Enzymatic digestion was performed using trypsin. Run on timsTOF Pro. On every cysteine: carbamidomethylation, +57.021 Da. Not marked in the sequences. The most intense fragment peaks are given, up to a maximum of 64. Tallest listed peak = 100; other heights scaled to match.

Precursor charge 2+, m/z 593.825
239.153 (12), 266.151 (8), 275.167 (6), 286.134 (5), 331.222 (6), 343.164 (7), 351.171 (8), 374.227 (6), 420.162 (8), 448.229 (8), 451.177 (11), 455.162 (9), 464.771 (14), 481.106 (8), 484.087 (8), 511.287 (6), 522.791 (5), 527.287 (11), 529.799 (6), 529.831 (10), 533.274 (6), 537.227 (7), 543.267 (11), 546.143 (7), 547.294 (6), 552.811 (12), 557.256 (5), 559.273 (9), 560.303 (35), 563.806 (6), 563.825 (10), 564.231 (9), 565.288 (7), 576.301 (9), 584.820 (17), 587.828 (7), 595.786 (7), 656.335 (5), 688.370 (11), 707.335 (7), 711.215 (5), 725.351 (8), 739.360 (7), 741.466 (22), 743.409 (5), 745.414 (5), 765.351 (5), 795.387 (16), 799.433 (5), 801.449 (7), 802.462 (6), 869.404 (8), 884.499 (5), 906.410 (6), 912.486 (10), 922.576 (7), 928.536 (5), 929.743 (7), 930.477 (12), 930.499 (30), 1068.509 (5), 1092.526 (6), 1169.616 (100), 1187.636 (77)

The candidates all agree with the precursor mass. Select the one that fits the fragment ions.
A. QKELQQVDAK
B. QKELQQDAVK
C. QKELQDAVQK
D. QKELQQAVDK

Answer: C

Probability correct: 0.99
What each peak is:
239.15  b2-18
275.17  y2
448.23  b8-17^2+
529.80  y9^2+
543.27  y5-17
560.30  y5
584.82  parent-18^2+
688.37  y6
725.35  b6-17
795.39  b7-18
801.45  y7
912.49  b8
930.50  y8